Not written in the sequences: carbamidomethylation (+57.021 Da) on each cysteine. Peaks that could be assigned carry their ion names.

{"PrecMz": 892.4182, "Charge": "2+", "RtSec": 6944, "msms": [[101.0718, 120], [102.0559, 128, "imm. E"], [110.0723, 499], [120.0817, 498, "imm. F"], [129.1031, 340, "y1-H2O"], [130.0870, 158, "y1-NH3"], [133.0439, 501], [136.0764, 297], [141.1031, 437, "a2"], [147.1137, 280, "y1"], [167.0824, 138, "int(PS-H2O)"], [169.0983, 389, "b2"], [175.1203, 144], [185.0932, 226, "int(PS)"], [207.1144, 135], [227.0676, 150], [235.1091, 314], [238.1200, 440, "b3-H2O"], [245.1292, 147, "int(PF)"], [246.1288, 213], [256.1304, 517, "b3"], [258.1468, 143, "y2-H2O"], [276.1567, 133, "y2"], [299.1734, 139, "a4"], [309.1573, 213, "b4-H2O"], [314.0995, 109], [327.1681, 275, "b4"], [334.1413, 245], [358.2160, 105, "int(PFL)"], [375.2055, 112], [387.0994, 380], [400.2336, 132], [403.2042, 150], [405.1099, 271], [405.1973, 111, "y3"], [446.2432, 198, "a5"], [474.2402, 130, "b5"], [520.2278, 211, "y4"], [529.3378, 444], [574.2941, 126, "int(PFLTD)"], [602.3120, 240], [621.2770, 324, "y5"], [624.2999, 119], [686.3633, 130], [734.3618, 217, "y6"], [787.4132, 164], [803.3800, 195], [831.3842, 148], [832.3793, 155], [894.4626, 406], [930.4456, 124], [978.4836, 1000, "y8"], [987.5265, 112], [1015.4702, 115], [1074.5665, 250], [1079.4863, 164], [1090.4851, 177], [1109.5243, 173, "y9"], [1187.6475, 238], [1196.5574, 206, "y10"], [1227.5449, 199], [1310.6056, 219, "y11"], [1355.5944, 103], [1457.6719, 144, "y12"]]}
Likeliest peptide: APSAFNSMPFLTDEEK
P(correct): 99%
Competing matches: n/a
Mods: none
Molecular formula: C79H118N18O27S
Precursor mass error: +4.7 ppm
Bonds covered: 13 of 15
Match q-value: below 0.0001
From protein: Hgt19p (HGT19, Q5A7L9)
Protein positions: 86-101
Taxon: Candida albicans
Neutral mass: 1782.822 Da

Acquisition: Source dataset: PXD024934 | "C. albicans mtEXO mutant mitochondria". The sample analysed here came from Candida albicans. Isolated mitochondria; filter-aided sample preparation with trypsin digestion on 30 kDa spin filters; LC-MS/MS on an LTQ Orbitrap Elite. Digest: trypsin. Instrument: LTQ Orbitrap Elite, HCD.